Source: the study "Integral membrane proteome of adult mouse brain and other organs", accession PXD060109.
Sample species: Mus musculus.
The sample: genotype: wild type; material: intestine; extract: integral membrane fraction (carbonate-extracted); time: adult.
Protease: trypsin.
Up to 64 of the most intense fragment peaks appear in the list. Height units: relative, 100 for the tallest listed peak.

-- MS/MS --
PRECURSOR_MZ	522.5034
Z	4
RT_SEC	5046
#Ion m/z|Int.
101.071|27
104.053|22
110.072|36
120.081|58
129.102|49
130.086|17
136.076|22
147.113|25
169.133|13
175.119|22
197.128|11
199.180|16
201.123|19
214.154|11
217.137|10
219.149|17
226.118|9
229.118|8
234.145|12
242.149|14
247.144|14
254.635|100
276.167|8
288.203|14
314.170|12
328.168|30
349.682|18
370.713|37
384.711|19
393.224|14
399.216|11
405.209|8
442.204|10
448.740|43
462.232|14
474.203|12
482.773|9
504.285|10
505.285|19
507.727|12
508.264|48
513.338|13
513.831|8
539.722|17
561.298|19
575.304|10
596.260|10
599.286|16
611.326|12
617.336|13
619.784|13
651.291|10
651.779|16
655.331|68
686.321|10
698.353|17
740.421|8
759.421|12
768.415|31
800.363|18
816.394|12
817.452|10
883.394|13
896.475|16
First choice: HRVDFLQLMM[Oxidation]NSHNNSK, highly likely / HRVDFLQLM[Oxidation]MNSHNNSK, less likely
Mods: oxidation on M10; Precursor mass error: +0.4 ppm; Share of listed intensity explained: 64%; Backbone bonds with an ion: 12 of 16; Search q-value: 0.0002; Order not shown by the fragments: H1-D4
Fragment ions for the leading candidate: 147.113 y1, 234.145 y2, 462.232 y4, 599.286 y5, 686.321 y6, 800.363 y7, 474.203 y8++, 539.722 y9++, 596.260 y10++, 508.264 b4, 254.635 b4++, 655.331 b5, 328.168 b5++, 768.415 b6, 384.711 b6++, 896.475 b7, 448.740 b7++, 505.285 b8++, 129.102 y1-H2O, 130.086 y1-NH3, 442.204 y8-CH4SO++, 507.727 y9-CH4SO++, 651.291 y11-H2O++, 651.779 y11-NH3++, 740.421 a6, 214.154 LQ-CO internal, 242.149 LQ internal, 101.071 imm Q, 104.053 imm M, 110.072 imm H, 120.081 imm F